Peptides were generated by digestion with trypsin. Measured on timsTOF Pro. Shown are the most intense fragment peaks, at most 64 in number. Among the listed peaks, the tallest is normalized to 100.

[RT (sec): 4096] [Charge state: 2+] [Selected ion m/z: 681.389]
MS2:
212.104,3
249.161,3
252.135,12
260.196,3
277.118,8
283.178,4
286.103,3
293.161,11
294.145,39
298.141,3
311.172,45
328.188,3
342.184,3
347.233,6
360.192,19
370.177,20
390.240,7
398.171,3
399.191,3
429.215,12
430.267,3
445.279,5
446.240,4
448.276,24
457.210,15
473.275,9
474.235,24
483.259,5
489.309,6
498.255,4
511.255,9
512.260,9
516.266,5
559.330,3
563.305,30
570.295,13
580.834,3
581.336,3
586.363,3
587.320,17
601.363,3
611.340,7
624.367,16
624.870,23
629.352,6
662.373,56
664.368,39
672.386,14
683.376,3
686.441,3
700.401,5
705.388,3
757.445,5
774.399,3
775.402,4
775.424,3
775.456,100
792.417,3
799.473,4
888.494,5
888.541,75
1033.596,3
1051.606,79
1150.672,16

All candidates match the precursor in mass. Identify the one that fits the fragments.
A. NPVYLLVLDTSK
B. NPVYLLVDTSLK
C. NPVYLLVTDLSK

Choice B (NPVYLLVDTSLK).

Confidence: 99%
Fragment annotation: 212.104 b2 | 260.196 y2 | 283.178 a3 | 293.161 b3-18 | 294.145 b3-17 | 311.172 b3 | 328.188 internal LVD | 347.233 y3 | 360.192 internal PVY | 390.240 internal YLL | 430.267 y4-18 | 446.240 a4 | 448.276 y4 | 457.210 b4-17 | 473.275 internal PVYL | 474.235 b4 | 489.309 internal VYLL | 563.305 y5 | 570.295 b5-17 | 586.363 internal PVYLL | 587.320 b5 | 624.367 y11(2+) | 624.870 y11(2+) isotope | 662.373 y6 | 672.386 parent-18(2+) | 683.376 b6-17 | 700.401 b6 | 757.445 y7-18 | 775.456 y7 | 799.473 b7 | 888.541 y8 | 1033.596 y9-18 | 1051.606 y9 | 1150.672 y10